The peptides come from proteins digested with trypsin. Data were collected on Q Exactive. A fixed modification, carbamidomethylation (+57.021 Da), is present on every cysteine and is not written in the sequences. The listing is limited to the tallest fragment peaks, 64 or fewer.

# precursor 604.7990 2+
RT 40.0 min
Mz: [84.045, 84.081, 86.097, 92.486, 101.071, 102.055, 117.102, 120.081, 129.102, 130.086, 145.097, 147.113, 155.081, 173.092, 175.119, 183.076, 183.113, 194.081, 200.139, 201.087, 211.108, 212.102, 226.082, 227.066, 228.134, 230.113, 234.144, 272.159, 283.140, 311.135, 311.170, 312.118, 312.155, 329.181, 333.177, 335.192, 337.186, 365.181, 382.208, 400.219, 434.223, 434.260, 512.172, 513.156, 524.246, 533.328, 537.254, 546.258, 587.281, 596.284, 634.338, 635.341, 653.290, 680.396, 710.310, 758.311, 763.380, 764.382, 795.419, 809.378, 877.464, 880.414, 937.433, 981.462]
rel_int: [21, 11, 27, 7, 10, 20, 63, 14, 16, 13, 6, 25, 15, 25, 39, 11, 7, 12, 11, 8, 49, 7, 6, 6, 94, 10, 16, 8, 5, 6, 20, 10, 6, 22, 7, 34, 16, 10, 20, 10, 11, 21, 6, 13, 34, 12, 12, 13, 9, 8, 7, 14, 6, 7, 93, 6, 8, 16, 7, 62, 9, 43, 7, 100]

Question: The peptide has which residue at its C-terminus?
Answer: That is arginine (R).

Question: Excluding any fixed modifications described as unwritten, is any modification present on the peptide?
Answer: None.

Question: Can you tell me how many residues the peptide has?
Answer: It has 11 residues.

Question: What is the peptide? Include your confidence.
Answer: VQTAVGESFDR - 99%

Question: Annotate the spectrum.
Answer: 84.045 immonium E-H2O | 101.071 immonium Q | 102.055 immonium E | 120.081 immonium F | 145.097 internal TA-CO | 155.081 internal TA-H2O | 173.092 internal TA | 175.119 y1 | 200.139 a2 | 211.108 b2-NH3 | 212.102 internal QT-H2O | 228.134 b2 | 230.113 internal QT | 272.159 internal TAV | 311.170 b3-H2O | 312.155 b3-NH3 | 329.181 b3 | 382.208 b4-H2O | 400.219 b4 | 524.246 y4 | 546.258 y10-H2O²⁺ | 596.284 precursor-NH3²⁺ | 653.290 y5 | 710.310 y6 | 809.378 y7 | 880.414 y8 | 981.462 y9

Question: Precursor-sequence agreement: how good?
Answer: Calculated m/z: 604.7989; error: +0.1 ppm.

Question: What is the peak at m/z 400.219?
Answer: It is b4 at m/z 400.219: the first 4 residues (VQTA), charge 1+.